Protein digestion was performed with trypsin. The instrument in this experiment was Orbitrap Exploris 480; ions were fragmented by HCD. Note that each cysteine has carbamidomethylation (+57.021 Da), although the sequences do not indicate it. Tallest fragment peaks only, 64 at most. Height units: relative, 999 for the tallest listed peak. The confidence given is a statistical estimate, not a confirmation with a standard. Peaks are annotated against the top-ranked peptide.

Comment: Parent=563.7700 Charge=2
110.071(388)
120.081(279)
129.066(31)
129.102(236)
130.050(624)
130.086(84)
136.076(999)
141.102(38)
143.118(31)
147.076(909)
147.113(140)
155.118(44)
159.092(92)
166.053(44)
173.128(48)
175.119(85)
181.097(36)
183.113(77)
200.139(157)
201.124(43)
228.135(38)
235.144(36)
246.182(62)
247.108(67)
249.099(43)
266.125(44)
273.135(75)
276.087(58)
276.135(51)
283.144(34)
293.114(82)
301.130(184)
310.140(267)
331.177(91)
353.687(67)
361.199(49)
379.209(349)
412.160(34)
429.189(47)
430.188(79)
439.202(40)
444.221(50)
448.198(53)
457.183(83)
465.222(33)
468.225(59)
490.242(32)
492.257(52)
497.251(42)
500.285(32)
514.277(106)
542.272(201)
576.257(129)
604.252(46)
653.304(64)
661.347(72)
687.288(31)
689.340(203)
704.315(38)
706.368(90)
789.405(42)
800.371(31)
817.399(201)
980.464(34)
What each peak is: immonium H = 110.07, immonium F = 120.08, y1-H2O = 129.07, y1-NH3 = 130.05, immonium Y = 136.08, y1 = 147.08, internal QH = 266.13, internal HY-CO = 273.14, internal FQ = 276.14, y2-NH3 = 293.11, internal HY = 301.13, y2 = 310.14, b3-H2O = 361.20, b3 = 379.21, internal QHY = 429.19, internal HYF = 448.20, a4 = 514.28, b4 = 542.27, internal QHYF = 576.26, a5 = 661.35, b5 = 689.34, a6 = 789.41, b6-NH3 = 800.37, b6 = 817.40, b7 = 980.46
Candidates:
* LQHYFQYQ: 0.98
Explained intensity: 69%
Cleavages seen: 5 of 7
Protein: Glycine--tRNA ligase alpha subunit (glyQ, A0A857DFT5)
Residues: 71-78
Species: Dehalobacter restrictus
Measured neutral mass: 1125.525 Da
Cleavage: one end was not made by the enzyme
Order taken from the database: L1-H3